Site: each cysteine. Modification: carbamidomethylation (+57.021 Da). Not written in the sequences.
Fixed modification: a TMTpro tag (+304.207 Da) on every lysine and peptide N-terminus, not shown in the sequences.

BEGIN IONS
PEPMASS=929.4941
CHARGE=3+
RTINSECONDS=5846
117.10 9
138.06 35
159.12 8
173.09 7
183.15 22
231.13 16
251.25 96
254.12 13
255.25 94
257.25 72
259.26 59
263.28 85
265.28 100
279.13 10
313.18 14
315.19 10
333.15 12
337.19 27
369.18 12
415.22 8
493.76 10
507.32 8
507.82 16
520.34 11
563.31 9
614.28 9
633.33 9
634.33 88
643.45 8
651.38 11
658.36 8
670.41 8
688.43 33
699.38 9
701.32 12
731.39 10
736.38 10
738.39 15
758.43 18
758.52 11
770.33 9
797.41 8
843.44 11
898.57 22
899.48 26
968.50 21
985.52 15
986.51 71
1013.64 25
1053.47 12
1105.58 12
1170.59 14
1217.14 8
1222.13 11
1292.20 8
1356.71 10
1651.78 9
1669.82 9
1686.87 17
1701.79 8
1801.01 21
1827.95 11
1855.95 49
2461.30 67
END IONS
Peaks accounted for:
337.19 → internal APPA
507.32 → y7^2
563.31 → b2
614.28 → internal PSSVQD
634.33 → b3
643.45 → internal KPI
688.43 → internal PASK
731.39 → b4
758.52 → y4
898.57 → y6-18
899.48 → b6
968.50 → b7-18
986.51 → b7
1013.64 → y7
1170.59 → b9
1222.13 → b19-18^2
1356.71 → b11
1686.87 → y14-17
2461.30 → b19
Candidate: EEAPPASPSSVQDSSPASKPIP
Confidence: probable, 90%
Modifications: only the fixed ones | Elemental formula: C109[13C]14H198N26[15N]4O42 | Theoretical neutral mass: 2785.4631 Da | Bond coverage: 10 of 21 | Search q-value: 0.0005 | Neutral mass: 2785.460 Da | Order taken from the database: E1-E2, P5-A6, P8-S9, S10-V11, Q12-S15, P16-S18, P20-P22

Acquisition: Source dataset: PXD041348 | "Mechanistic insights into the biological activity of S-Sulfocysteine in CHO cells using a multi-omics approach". The biological source of the sample is Cricetulus griseus. Sample details: run type: fraction series; strain: CHO-K1 GS; material: cells; extract: tryptic peptides, high pH reversed-phase fraction; fraction: fraction 2. The proteins were cleaved with trypsin. MS instrument: timsTOF Pro.